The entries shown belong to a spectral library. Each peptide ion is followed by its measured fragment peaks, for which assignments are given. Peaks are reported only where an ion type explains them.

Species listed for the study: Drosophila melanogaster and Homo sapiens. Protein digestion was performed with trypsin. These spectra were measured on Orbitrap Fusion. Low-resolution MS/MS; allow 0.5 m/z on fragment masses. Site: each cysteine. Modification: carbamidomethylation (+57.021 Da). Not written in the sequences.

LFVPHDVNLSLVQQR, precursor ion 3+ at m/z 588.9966
MZ=120.0|INT=943 "F immonium"
MZ=175.1|INT=443 "y1"
MZ=233.1|INT=949 "a2"
MZ=261.1|INT=733 "b2"
MZ=431.2|INT=647 "y3"
MZ=530.2|INT=999 "y4"
MZ=531.3|INT=315 "y4 isotope"
MZ=643.3|INT=760 "y5"
MZ=654.9|INT=465 "y11(2+)"
MZ=703.4|INT=582 "y12(2+)"
MZ=730.3|INT=997 "y6"
MZ=731.2|INT=274 "y6 isotope"
Estimated confidence: near certain